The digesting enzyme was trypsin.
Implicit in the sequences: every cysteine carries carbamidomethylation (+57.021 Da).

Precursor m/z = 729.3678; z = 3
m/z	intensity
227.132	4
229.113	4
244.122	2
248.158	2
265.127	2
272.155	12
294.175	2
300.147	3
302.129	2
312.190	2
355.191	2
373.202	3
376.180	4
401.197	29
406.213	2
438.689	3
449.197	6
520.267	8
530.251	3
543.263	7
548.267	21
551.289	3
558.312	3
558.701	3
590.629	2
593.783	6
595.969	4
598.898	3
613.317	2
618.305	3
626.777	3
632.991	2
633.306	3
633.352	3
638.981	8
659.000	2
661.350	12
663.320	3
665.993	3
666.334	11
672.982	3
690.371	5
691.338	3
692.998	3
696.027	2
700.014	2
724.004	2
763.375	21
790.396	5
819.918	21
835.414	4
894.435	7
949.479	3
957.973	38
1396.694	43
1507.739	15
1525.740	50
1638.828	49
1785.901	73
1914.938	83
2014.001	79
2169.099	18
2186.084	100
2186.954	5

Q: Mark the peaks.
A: y2 = 248.158, y6 = 633.352, y7 = 690.371, y10²⁺ = 543.263, y11²⁺ = 593.783, y13 = 1396.694, y14 = 1525.740, y14²⁺ = 763.375, y15 = 1638.828, y15²⁺ = 819.918, y16 = 1785.901, y17 = 1914.938, y17²⁺ = 957.973, y17³⁺ = 638.981, y18 = 2014.001, b3 = 272.155, b4 = 401.197, b5 = 548.267, b6 = 661.350, b7 = 790.396, y14-H2O = 1507.739, b5-H2O = 530.251, prec = 2186.084, int PLT = 312.190

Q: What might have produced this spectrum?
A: TAVEFIEPLTHEEGVSQATK
Match probability: 0.99